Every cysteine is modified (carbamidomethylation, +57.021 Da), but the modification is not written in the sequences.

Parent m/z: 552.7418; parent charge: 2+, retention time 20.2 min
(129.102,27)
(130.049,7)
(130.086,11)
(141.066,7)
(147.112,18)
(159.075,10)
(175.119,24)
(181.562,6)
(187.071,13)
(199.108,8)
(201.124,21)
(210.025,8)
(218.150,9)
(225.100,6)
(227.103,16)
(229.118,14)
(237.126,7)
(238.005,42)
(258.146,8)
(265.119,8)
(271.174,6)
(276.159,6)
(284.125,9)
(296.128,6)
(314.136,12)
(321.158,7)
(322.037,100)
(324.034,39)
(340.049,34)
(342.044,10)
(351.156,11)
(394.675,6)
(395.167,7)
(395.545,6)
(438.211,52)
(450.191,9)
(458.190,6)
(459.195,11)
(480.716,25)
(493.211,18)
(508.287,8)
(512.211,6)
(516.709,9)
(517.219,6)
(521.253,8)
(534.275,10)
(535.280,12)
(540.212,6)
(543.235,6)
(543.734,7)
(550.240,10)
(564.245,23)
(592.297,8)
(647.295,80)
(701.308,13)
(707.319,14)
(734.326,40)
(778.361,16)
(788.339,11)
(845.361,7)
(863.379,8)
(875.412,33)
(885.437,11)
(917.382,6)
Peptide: SGPESPGSACR
Confidence in the match: 0.99
Mods: only the fixed ones | Molecular formula: C42H69N15O18S | Matched intensity: 24% | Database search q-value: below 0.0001 | Source protein: Coagulation factor V (F5, P12259) | Position in protein: 1716-1726 | Taxon: Homo sapiens | Observed mass: 1103.469 Da | Residues the ladder does not order: S1-G2, S8-C10
Peak annotations:
(129.102,27) [unassigned]
(130.049,7) [unassigned]
(130.086,11) [unassigned]
(141.066,7) [unassigned]
(147.112,18) [unassigned]
(159.075,10) [unassigned]
(175.119,24) [y1]
(181.562,6) [unassigned]
(187.071,13) [unassigned]
(199.108,8) [unassigned]
(201.124,21) [unassigned]
(210.025,8) [unassigned]
(218.150,9) [unassigned]
(225.100,6) [unassigned]
(227.103,16) [unassigned]
(229.118,14) [unassigned]
(237.126,7) [unassigned]
(238.005,42) [unassigned]
(258.146,8) [unassigned]
(265.119,8) [unassigned]
(271.174,6) [unassigned]
(276.159,6) [unassigned]
(284.125,9) [internal GPE]
(296.128,6) [unassigned]
(314.136,12) [internal PES]
(321.158,7) [unassigned]
(322.037,100) [unassigned]
(324.034,39) [unassigned]
(340.049,34) [unassigned]
(342.044,10) [unassigned]
(351.156,11) [unassigned]
(394.675,6) [unassigned]
(395.167,7) [unassigned]
(395.545,6) [unassigned]
(438.211,52) [unassigned]
(450.191,9) [unassigned]
(458.190,6) [b5]
(459.195,11) [unassigned]
(480.716,25) [y9(2+)]
(493.211,18) [y4]
(508.287,8) [unassigned]
(512.211,6) [unassigned]
(516.709,9) [unassigned]
(517.219,6) [unassigned]
(521.253,8) [unassigned]
(534.275,10) [unassigned]
(535.280,12) [unassigned]
(540.212,6) [unassigned]
(543.235,6) [unassigned]
(543.734,7) [prec-18(2+)]
(550.240,10) [y5]
(564.245,23) [unassigned]
(592.297,8) [unassigned]
(647.295,80) [y6]
(701.308,13) [unassigned]
(707.319,14) [unassigned]
(734.326,40) [y7]
(778.361,16) [unassigned]
(788.339,11) [unassigned]
(845.361,7) [y8-18]
(863.379,8) [y8]
(875.412,33) [unassigned]
(885.437,11) [unassigned]
(917.382,6) [unassigned]
Further peaks fit a co-eluting peptide: VEPADASGTEK, 2+, precursor 552.27. Ions: y1 147.112, b2 229.118, y6 592.297, y7 707.319, y8 778.361, y9 875.412

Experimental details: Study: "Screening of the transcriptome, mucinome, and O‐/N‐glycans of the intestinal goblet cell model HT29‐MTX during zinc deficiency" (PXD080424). The sample was sourced from Homo sapiens. The study asks how zinc deficiency changes the secreted mucin O-glycoproteome (mucinome) of the human goblet cell model HT29-MTX. Cells were grown under zinc deficient, zinc adequate and control conditions in biological triplicates, and mucins in the culture supernatant (plus one cell lysate) were enriched and analysed by glycoproteomics. The digest was prepared with trypsin. Fragmentation by HCD; spectra measured on Orbitrap Eclipse.